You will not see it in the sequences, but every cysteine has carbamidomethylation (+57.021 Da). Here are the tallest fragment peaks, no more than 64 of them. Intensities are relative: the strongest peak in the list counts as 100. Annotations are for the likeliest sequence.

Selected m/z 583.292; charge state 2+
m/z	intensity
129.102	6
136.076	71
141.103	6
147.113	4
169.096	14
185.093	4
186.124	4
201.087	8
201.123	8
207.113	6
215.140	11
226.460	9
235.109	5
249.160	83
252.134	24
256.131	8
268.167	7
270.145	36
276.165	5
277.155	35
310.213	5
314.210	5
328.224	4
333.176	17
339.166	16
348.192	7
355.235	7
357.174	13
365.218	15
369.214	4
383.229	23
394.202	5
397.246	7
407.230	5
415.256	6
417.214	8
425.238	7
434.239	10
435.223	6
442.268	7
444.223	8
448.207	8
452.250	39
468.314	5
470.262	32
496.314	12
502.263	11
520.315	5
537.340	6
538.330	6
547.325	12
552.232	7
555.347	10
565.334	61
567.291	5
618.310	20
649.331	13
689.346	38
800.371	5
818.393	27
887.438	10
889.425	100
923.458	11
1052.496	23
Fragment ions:
ion	m/z
y9+	889.425
a2+	249.160
immonium Y	136.076
y7+	689.346
b2+	277.155
y8+	818.393
y10+	1052.496
y6+	618.310
y3+	333.176
y4+	448.207
AE internal	201.087
b3+	348.192
y1-H2O+	129.102
YA-CO internal	207.113
y8-H2O+	800.371
YA internal	235.109
y1+	147.113
Candidate sequences:
1. LYAEAGLDGEK (0.99)
Formula: C51H80N12O19
Calculated mass: 1164.5663 Da
Matched intensity: 46%
Bond coverage: 8 of 10
Precursor neutral mass: 1164.569 Da
Residues the ladder does not order: G6-L7, G9-E10

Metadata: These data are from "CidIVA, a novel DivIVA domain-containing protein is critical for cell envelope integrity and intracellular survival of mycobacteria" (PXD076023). Sample details: organism: Mycobacterium smegmatis; material: cell lysate immunoprecipitate; treatment: anti-FLAG pull-down; time: 12 h growth. Enzymatic digestion was performed using trypsin. Fragmentation by HCD; spectra measured on orbitrap.